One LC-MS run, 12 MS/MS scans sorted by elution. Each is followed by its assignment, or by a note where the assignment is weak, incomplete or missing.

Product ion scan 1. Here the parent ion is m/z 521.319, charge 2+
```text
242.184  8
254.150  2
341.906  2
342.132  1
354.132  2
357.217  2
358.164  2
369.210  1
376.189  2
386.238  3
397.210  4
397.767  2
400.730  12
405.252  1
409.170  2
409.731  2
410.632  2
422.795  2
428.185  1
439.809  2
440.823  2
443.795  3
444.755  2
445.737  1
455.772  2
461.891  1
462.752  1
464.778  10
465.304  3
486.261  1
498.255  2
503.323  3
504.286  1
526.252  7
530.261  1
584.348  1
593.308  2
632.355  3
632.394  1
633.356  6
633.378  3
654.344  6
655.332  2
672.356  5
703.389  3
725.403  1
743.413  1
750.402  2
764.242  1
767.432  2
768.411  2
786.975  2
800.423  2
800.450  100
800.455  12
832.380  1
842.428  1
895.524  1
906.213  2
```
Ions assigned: none
Top candidate: unknown
Neutral mass: 1040.623 Da

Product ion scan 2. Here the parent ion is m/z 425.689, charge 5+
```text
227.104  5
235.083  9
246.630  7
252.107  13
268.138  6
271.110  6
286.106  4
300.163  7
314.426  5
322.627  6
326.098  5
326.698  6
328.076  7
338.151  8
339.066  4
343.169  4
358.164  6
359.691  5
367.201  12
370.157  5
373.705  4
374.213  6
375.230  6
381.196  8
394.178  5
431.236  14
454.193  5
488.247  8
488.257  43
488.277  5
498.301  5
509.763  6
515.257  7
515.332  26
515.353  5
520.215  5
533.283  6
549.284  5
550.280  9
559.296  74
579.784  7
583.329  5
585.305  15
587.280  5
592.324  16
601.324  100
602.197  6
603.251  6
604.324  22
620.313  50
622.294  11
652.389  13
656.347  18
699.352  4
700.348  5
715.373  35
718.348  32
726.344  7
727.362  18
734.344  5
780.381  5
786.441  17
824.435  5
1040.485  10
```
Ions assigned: none
Top candidate: none found
Neutral mass: 2123.409 Da
A peptide near this m/z would explain some peaks: VTGHGPAPAGGGAAR, 3+, precursor 425.89. Ions: y4 374.21, y5 431.24, y6 488.26, y7 559.30, b7 620.31, y8 656.35, y10 824.44

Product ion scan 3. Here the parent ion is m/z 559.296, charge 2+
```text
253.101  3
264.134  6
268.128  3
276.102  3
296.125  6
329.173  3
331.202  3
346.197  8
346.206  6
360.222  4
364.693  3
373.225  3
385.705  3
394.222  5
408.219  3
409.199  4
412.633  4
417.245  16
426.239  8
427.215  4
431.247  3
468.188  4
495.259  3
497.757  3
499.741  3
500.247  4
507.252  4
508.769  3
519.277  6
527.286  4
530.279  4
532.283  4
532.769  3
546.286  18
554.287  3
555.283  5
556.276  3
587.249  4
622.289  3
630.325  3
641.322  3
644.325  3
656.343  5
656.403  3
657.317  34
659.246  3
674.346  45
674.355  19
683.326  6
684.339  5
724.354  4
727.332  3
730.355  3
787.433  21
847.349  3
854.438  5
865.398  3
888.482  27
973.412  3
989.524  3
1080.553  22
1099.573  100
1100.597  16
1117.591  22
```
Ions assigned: none
Top candidate: none found
Neutral mass: 1116.577 Da

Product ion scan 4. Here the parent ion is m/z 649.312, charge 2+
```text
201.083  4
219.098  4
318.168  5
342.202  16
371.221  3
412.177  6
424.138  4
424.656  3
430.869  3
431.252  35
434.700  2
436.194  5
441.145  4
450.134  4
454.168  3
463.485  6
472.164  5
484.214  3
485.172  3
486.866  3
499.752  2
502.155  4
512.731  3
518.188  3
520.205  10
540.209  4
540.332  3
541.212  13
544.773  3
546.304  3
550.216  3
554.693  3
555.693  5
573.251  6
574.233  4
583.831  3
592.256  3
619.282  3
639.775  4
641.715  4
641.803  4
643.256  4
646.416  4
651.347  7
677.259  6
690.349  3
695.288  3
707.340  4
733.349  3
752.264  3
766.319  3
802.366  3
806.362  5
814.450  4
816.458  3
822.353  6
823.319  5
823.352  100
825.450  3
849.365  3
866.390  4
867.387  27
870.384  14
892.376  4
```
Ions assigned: none
Top candidate: unidentified
Neutral mass: 1296.609 Da

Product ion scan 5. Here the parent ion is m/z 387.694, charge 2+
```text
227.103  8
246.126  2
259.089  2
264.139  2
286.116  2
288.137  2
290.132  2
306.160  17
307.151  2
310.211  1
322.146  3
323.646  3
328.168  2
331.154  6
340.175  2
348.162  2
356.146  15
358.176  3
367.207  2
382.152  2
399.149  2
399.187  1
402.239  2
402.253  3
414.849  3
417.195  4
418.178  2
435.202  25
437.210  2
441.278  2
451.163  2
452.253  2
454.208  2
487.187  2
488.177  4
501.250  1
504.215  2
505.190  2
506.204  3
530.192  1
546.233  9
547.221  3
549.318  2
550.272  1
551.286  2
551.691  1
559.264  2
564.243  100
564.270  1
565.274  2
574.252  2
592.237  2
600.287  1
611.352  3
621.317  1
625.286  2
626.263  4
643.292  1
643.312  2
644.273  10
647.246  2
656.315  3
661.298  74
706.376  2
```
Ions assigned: none
Top candidate: no confident match
Neutral mass: 773.373 Da

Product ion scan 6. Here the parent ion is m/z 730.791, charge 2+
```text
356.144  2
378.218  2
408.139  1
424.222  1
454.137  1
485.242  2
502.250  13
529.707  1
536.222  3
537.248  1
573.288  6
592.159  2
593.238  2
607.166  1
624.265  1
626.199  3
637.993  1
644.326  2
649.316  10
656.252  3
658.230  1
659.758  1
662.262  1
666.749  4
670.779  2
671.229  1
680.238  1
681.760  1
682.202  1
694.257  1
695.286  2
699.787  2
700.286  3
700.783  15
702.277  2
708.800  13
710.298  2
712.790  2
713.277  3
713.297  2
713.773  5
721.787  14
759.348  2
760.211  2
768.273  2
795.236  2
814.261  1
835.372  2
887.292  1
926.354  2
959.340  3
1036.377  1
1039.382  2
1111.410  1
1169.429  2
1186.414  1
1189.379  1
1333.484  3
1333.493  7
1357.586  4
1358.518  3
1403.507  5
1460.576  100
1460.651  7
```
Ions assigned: none
Top candidate: unassigned
Neutral mass: 1459.567 Da

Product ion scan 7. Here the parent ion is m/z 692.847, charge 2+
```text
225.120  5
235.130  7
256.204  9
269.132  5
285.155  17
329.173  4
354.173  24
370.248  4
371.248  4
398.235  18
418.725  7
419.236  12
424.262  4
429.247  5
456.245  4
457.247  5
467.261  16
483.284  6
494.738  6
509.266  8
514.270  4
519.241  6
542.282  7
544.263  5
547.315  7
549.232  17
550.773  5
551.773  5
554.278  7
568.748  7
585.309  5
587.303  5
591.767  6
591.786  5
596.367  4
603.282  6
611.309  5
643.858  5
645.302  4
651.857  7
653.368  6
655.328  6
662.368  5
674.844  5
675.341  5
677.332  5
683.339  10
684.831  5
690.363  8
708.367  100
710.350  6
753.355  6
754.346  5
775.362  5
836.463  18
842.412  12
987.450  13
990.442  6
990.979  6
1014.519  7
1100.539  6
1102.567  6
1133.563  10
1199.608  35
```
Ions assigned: none
Top candidate: no reliable match
Neutral mass: 1383.679 Da

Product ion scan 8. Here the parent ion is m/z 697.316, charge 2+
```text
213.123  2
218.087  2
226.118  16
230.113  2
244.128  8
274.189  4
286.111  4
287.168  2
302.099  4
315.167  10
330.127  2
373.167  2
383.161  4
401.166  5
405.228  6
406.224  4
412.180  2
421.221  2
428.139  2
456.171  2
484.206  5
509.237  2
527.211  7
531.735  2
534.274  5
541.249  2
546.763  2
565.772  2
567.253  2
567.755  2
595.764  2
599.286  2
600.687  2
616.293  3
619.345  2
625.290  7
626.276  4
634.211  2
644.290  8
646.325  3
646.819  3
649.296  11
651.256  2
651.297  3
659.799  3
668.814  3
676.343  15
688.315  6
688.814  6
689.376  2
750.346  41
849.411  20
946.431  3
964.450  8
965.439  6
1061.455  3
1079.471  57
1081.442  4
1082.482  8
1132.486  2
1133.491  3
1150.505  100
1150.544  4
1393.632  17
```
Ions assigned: none
Top candidate: no reliable match
Neutral mass: 1392.617 Da

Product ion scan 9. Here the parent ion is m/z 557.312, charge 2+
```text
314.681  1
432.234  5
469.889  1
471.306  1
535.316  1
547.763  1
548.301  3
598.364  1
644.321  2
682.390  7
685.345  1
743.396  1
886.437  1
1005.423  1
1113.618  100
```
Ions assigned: none
Top candidate: unassigned
Neutral mass: 1112.609 Da

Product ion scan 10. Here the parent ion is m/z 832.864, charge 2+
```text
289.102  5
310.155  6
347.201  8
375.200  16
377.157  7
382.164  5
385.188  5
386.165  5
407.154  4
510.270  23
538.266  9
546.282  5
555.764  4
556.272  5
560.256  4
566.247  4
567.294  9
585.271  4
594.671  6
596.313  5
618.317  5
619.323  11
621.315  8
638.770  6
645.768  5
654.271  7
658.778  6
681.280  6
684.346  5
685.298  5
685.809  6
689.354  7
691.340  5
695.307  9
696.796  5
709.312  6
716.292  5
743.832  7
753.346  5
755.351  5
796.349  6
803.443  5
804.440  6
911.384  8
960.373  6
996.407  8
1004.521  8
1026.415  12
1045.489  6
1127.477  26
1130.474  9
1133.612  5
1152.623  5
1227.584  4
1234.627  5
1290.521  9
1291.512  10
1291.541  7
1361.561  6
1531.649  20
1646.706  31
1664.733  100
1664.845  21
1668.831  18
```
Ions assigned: none
Top candidate: none found
Neutral mass: 1663.713 Da

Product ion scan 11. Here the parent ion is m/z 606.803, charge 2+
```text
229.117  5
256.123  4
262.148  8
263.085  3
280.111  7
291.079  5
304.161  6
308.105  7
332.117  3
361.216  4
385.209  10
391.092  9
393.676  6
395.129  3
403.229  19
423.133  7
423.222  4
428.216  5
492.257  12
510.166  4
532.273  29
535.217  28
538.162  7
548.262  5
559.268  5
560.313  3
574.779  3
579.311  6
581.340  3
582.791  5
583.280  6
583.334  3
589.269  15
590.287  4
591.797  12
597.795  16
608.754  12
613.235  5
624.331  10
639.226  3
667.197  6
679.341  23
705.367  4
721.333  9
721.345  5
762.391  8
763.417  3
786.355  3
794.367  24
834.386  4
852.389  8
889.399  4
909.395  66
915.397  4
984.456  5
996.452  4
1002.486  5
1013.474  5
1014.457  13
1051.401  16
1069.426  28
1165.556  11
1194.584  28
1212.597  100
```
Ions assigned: none
Top candidate: no reliable match
Neutral mass: 1211.591 Da

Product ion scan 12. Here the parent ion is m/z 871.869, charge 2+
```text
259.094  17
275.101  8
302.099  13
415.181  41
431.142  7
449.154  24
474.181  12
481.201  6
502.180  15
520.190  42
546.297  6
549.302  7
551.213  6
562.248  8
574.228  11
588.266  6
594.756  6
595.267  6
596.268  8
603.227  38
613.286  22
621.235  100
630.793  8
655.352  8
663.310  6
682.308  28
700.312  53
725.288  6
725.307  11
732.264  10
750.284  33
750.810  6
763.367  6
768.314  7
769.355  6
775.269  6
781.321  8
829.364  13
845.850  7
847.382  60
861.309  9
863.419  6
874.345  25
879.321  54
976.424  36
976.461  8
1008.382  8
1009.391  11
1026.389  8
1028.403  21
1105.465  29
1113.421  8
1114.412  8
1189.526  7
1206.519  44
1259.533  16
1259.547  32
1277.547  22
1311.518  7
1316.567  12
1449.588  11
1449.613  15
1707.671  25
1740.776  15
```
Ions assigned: none
Top candidate: no confident match
Neutral mass: 1741.723 Da

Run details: Sample species: Caulobacter vibrioides NA1000. The sample: strain: NA1000; medium: PYE. enzyme=trypsin. The instrument was timsTOF Pro.